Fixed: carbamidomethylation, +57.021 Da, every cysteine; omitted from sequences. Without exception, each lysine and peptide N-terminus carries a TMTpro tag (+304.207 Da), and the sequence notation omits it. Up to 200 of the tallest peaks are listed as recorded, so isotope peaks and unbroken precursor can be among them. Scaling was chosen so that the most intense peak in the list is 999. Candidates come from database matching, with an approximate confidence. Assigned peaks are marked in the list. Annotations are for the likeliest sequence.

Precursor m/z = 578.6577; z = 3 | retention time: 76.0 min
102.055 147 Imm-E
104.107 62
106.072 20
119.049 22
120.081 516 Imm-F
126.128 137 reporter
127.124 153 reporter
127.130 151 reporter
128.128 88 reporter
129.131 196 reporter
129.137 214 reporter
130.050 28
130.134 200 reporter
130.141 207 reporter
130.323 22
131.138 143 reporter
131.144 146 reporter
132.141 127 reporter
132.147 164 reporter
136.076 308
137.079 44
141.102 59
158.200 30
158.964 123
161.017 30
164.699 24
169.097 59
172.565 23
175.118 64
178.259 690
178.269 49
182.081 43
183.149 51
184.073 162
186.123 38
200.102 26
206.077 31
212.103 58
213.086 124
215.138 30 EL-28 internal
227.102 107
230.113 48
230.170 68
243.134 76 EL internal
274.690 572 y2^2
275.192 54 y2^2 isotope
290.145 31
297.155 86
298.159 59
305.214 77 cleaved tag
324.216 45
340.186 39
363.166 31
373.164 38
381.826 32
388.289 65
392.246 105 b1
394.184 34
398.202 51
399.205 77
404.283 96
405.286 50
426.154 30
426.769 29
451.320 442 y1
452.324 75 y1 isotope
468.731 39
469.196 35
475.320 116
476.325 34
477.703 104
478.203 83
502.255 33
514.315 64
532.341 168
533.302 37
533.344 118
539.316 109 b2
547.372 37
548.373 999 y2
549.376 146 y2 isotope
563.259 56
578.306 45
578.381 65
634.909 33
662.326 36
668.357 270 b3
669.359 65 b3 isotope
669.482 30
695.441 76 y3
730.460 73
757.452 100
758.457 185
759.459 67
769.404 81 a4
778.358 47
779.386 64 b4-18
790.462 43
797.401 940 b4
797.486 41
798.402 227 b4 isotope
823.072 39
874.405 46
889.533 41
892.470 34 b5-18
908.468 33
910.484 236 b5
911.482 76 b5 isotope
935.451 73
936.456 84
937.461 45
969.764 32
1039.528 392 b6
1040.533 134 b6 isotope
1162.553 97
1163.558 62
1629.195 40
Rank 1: SFEELEFPK (secure)
Modifications: only the fixed ones | Molecular formula: C69[13C]14H126N12[15N]4O23 | Explained intensity: 59% | Backbone bonds with an ion: 8 of 8 | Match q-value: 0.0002 | Protein match: Phosphorylase b kinase regulatory subunit beta (Phkb, Q7TSH2) | Protein positions: 676-684 | Organism: Mus musculus | Observed mass: 1732.951 Da | Order not fixed by the main ion series: none

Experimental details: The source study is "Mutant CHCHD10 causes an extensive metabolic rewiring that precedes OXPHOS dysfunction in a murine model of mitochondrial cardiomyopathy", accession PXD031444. The material is from Mus musculus. Recorded for this sample: material: heart. Digestion enzyme: trypsin. Acquired on Orbitrap Fusion Lumos with HCD.